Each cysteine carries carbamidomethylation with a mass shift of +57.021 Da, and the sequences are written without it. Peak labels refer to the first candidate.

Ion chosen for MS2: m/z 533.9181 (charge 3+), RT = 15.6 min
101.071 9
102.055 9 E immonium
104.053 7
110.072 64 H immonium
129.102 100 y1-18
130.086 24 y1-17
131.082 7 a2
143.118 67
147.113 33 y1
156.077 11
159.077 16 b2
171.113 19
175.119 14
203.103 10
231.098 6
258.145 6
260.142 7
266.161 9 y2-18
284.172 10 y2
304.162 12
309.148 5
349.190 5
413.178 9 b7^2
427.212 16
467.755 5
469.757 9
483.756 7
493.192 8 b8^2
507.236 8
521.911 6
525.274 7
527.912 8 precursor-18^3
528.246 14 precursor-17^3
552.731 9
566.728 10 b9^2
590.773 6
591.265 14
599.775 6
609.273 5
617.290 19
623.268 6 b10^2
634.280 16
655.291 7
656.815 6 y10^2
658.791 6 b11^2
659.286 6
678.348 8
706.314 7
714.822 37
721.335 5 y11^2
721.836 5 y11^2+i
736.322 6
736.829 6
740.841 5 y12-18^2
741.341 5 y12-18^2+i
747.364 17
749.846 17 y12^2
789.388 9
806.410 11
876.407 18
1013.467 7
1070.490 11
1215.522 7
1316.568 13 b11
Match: TGEERHDCFLAHK (confidence 0.99)
Molecular formula: C67H102N22O22S
Calculated mass: 1598.7260 Da
Precursor mass error: +4.1 ppm
Intensity explained: 45%
Bond coverage: 9 of 12
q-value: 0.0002
Observed mass: 1598.732 Da
Order taken from the database: E4-D7

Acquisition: Enzymatic digestion was performed using trypsin. Spectra from Q Exactive HF-X.